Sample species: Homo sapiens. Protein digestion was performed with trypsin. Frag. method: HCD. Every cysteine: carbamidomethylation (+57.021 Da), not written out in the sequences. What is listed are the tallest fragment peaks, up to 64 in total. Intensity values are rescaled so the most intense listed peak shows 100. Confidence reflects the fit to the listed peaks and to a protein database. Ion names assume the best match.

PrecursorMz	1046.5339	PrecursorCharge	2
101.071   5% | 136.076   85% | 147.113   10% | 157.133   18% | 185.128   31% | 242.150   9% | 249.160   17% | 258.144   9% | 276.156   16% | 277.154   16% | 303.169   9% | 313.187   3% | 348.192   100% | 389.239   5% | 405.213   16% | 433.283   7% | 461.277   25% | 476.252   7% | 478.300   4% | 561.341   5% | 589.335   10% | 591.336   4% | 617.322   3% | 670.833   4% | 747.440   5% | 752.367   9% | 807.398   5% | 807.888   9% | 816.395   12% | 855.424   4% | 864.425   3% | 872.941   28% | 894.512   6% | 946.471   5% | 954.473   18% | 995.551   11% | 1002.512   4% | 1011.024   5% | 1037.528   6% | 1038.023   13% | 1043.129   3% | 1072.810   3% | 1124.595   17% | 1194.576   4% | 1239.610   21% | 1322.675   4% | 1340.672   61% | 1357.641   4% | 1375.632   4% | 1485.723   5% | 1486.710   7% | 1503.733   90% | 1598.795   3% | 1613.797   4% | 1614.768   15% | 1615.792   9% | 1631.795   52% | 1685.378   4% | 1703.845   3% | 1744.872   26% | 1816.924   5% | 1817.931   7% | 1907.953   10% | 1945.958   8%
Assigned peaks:
101.071 → imm Q
136.076 → imm Y
147.113 → y1
157.133 → a2
185.128 → b2
242.150 → internal LQ
249.160 → internal LY-CO
258.144 → y2-H2O
276.156 → y2
277.154 → internal LY
348.192 → b3
389.239 → y3
405.213 → internal YLQ
433.283 → a4
461.277 → b4
561.341 → a5
589.335 → b5
591.336 → y5
670.833 → y11²⁺
747.440 → y6
752.367 → y12²⁺
807.398 → y13-H2O²⁺
807.888 → y13-NH3²⁺
816.395 → y13²⁺
864.425 → y14-NH3²⁺
872.941 → y14²⁺
894.512 → y7
954.473 → y15²⁺
995.551 → y8
1002.512 → y16-NH3²⁺
1011.024 → y16²⁺
1037.528 → parent-H2O²⁺
1038.023 → parent-NH3²⁺
1124.595 → y9
1239.610 → y10
1322.675 → y11-H2O
1340.672 → y11
1485.723 → y12-H2O
1486.710 → y12-NH3
1503.733 → y12
1613.797 → y13-H2O
1614.768 → y13-NH3
1631.795 → y13
1703.845 → b14
1744.872 → y14
1816.924 → b15
1817.931 → b15 M+1
1907.953 → y15
1945.958 → b16
Best hit: ALYLQYTDETFRTTIEK
Est. probability: 99%
Alternative assignments: none found
Modified residues: none
Formula: C95H146N22O31
Monoisotopic mass: 2091.0524 Da
Precursor mass error: +0.4 ppm
Share of listed intensity explained: 93%
Bond coverage: 15 of 16
From protein: Ceruloplasmin (CP, P00450)
Residues: 70-86
Measured neutral mass: 2091.053 Da